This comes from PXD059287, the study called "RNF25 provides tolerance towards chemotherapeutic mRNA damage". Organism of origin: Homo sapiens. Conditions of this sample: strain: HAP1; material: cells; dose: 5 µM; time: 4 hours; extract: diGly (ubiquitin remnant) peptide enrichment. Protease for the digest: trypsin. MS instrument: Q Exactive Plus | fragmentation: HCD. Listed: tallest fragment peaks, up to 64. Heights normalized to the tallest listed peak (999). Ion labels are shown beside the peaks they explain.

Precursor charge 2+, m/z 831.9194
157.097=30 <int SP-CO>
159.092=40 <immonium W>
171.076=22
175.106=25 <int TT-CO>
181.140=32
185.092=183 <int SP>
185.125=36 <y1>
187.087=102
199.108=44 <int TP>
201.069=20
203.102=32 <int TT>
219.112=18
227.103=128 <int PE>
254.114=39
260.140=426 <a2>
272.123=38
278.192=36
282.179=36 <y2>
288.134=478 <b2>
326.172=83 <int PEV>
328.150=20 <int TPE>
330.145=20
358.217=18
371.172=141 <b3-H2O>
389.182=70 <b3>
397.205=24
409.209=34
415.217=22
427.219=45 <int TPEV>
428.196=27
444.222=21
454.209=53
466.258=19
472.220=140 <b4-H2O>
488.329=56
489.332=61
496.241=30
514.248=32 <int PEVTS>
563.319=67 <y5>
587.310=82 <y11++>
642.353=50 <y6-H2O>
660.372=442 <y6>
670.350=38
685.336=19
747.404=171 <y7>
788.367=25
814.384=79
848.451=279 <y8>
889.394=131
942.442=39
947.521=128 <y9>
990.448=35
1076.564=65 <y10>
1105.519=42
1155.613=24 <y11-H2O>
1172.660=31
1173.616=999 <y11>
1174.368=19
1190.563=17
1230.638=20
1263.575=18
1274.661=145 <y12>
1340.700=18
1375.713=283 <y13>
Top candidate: TWTTPEVTSPPPSPR(+10.01)
Conf.: 0.99
Monoisotopic mass: 1661.8289 Da
Mass error: -2.8 ppm
Explained intensity: 79%
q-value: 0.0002
From protein: Rab9 effector protein with kelch motifs (RABEPK, Q7Z6M1)
Location: 125-139
Protein's organism: Homo sapiens
Neutral mass: 1661.824 Da